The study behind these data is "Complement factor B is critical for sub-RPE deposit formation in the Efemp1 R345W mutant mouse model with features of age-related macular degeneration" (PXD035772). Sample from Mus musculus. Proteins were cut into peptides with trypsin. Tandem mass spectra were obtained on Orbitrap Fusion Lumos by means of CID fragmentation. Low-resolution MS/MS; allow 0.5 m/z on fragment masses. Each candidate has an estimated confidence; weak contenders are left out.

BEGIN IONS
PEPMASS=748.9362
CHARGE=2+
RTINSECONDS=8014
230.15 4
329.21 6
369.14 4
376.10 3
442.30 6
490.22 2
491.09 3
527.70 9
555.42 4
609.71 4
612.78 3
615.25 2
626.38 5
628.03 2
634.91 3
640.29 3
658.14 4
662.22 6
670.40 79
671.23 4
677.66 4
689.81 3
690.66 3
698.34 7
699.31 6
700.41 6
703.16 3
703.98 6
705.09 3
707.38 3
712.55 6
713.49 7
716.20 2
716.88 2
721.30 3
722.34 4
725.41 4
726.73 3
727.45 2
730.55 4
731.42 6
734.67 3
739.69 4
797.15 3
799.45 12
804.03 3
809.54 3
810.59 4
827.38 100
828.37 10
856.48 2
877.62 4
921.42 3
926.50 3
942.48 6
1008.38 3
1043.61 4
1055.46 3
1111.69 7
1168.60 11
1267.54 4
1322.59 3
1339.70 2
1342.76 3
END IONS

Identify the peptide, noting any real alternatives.
(tmt)-VLIDPSSGLPNR
Assignment confidence: 0.99

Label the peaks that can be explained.
ion	m/z
b1	329.21
y3-NH3	369.14
b2	442.30
b3	555.42
y6-NH3	626.38
b4	670.40
b4 13C	671.23
y8	827.38
y8 13C	828.37
y9	942.48
y10	1055.46
b9	1111.69
y11	1168.60